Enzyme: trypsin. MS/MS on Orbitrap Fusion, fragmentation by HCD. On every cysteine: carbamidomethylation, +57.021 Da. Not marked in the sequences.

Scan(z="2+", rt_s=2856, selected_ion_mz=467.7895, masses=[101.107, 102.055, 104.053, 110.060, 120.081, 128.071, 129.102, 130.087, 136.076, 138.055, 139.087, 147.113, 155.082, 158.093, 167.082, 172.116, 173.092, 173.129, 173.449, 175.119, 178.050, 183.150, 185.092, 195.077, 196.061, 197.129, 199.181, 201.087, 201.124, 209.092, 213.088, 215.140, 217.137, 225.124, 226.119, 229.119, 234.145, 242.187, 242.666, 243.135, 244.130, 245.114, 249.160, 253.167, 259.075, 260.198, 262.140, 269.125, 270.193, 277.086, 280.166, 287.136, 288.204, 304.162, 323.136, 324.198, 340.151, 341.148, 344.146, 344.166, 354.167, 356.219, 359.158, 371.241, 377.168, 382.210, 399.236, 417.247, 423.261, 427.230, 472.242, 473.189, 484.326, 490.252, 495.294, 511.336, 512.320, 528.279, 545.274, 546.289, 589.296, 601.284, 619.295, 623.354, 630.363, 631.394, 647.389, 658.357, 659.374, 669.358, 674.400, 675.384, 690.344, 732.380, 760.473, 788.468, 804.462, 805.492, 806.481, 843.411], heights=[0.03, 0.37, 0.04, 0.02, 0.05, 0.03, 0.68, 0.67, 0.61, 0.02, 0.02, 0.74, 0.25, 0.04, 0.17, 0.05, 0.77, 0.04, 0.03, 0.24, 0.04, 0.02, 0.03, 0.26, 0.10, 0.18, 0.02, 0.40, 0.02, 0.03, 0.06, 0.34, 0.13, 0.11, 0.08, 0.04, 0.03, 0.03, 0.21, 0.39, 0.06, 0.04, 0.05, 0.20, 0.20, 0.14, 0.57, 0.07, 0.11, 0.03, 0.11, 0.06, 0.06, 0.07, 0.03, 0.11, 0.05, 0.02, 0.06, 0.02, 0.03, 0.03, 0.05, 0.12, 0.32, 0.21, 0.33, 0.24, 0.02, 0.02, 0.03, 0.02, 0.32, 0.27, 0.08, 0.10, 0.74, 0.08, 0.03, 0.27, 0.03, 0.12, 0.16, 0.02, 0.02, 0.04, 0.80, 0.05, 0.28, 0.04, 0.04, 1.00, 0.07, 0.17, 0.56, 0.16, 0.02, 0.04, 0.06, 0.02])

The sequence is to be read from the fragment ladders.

The precursor's neutral mass is 933.564 Da, given m/z 467.7895 and charge 2+.

y ladder from the C-terminus, baseline water + proton = 19.018:
y1 147.113: +128.095 = K
y2 260.198: +113.085 = L/I
y3 423.261: +163.063 = Y
The last y ion falls 511.31 short of MH+, which corresponds to residues left unassigned

Series: b; read from: N-terminus; start: a proton (1.007):
b2 270.193: +269.186 = a gap that could be L/I + R
b3 399.236: +129.043 = E
b4 512.320: +113.084 = L/I
b5 675.384: +163.064 = Y
b6 788.468: +113.084 = L/I
Subtract the last b ion from the whole peptide (MH+, less water): 128.09 = K

Sequence with mass gaps: [gap 269.186]ELYLK. Mass does not tell L from I, so L stands for either.

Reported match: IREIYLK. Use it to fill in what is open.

The gap of 269.186 is IR, calculated 269.185.
The peptide's calculated mass is 933.565 Da.

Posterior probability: 98%
Marked peaks:
- 101.107: imm. K
- 102.055: imm. E
- 129.102: y1-H2O
- 130.087: y1-NH3
- 136.076: imm. Y
- 147.113: y1
- 242.187: y2-H2O
- 253.167: b2-NH3
- 260.198: y2
- 270.193: b2
- 371.241: a3
- 382.210: b3-NH3
- 399.236: b3
- 423.261: y3
- 484.326: a4
- 495.294: b4-NH3
- 512.320: b4
- 647.389: a5
- 658.357: b5-NH3
- 675.384: b5
- 760.473: a6
- 788.468: b6
- 804.462: y6-NH3
Probable co-eluting peptide: AELELDDK (2+), giving b2 201.087, y2 262.140, y3 377.168, y4 490.252, y5 619.295, y6 732.380